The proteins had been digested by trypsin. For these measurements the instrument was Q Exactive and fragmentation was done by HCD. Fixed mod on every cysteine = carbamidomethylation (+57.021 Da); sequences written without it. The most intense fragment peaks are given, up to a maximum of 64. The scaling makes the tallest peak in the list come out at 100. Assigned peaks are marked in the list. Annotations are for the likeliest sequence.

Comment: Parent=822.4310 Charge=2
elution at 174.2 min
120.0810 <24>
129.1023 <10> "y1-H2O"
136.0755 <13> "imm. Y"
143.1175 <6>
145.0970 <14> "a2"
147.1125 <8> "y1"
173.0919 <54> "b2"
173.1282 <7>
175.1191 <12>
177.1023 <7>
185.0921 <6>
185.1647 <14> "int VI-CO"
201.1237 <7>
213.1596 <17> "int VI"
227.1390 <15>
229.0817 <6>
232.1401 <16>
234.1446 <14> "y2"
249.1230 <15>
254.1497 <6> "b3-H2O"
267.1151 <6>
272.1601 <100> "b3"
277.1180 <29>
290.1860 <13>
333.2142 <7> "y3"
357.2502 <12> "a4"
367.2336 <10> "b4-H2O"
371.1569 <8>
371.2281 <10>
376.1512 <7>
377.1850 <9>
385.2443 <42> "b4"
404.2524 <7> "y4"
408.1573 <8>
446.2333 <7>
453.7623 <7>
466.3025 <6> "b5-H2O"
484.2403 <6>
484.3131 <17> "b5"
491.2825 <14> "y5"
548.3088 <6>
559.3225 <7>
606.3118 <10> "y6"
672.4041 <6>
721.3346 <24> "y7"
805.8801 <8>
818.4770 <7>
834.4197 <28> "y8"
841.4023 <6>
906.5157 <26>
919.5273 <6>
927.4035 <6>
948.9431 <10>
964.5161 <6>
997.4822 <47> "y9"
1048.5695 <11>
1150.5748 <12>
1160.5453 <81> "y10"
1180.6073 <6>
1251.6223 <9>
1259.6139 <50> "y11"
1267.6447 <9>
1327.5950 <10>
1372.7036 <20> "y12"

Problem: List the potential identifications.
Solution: TAVIVYYLDDSAVSK (very strong, 99%)
Probably co-isolated: FEMYSQASCGDDGLPHLIVDGR (3+, m/z 823.04): 175.1191 y1; 232.1401 y2; 277.1180 b2; 408.1573 b3; 446.2333 y4; 559.3225 y5; 672.4041 y6; 906.5157 y8